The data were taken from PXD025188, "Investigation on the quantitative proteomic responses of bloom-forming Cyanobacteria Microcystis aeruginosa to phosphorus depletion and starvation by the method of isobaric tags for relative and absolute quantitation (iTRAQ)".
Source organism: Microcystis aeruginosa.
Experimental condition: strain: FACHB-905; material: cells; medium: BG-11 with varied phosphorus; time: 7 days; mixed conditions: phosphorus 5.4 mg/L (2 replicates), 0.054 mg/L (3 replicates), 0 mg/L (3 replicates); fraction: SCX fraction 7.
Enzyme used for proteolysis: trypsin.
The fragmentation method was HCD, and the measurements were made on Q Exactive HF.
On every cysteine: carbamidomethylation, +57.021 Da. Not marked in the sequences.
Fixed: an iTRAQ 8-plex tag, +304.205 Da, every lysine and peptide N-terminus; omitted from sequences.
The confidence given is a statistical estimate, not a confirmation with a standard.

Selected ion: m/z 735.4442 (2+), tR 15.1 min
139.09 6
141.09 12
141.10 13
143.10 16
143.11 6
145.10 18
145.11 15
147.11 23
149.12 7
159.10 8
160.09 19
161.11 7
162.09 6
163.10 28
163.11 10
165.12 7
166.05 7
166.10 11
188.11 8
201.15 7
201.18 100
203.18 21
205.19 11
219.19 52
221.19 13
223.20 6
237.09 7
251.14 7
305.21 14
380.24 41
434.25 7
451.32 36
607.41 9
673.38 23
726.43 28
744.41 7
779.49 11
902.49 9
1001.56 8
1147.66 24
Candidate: GTLDATGVK [high, 90%]
Formula: C50[13C]14H112N16[15N]2O20 | Error: +1.9 ppm | Intensity explained: 20% | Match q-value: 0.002 | From protein: Small ribosomal subunit protein uS12 (rpsL, B0JSE3) | Measured neutral mass: 1468.874 Da | Order not shown by the fragments: G1-D4, A5-T6, G7-V8
What each peak is:
139.09 6 unassigned
141.09 12 unassigned
141.10 13 unassigned
143.10 16 unassigned
143.11 6 unassigned
145.10 18 unassigned
145.11 15 unassigned
147.11 23 unassigned
149.12 7 unassigned
159.10 8 unassigned
160.09 19 unassigned
161.11 7 unassigned
162.09 6 unassigned
163.10 28 unassigned
163.11 10 unassigned
165.12 7 unassigned
166.05 7 unassigned
166.10 11 unassigned
188.11 8 unassigned
201.15 7 unassigned
201.18 100 unassigned
203.18 21 unassigned
205.19 11 unassigned
219.19 52 unassigned
221.19 13 unassigned
223.20 6 unassigned
237.09 7 unassigned
251.14 7 unassigned
305.21 14 unassigned
380.24 41 unassigned
434.25 7 unassigned
451.32 36 y1+
607.41 9 y3+
673.38 23 b4-H2O+
726.43 28 precursor-H2O++
744.41 7 b5-H2O+
779.49 11 y5+
902.49 9 b7-H2O+
1001.56 8 b8-H2O+
1147.66 24 unassigned